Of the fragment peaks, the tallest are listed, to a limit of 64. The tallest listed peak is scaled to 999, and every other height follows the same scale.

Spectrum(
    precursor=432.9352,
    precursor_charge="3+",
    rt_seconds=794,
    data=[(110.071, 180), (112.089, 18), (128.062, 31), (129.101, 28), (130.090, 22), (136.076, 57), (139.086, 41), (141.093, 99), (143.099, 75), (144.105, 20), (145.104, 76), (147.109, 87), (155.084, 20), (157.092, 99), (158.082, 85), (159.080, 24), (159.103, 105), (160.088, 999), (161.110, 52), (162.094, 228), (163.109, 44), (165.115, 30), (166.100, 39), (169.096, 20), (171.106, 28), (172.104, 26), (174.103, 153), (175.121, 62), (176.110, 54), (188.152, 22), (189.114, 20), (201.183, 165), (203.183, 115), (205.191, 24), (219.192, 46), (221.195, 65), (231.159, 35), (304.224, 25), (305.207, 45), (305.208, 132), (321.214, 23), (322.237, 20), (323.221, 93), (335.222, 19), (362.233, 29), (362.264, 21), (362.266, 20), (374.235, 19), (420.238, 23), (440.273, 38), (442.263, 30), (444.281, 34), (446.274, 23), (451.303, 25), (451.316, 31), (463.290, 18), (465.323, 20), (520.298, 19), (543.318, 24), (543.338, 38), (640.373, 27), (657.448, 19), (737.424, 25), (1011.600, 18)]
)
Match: [iTRAQ8plex]-RVPPPALSR
Match probability: 0.90
Alternative assignments: none
Modifications: an iTRAQ 8-plex tag on the N-terminus
Formula: C51[13C]7H101N18[15N]O14
Calculated mass: 1295.7981 Da
Mass error: -11.0 ppm
Bonds covered: 6 of 8
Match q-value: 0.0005
Protein's organism: Mus musculus
Identified fragments: 175.121 y1; 231.159 b1²⁺; 305.208 cleaved tag; 446.274 y4; 543.318 y5; 640.373 y6; 657.448 b3; 737.424 y7

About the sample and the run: The sample comes from Mus musculus. The sample: material: cultured fibroblast cells; time: 24 h treatment; medium: DMEM with 10% fetal bovine serum; mixed in run: normal NIH-3T3 and Ras-transformed NIH-3T3 cells treated with vehicle (DMSO), geldanamycin, PU-H71 or pochoxime A. Digest: trypsin. Instrument = TripleTOF 5600.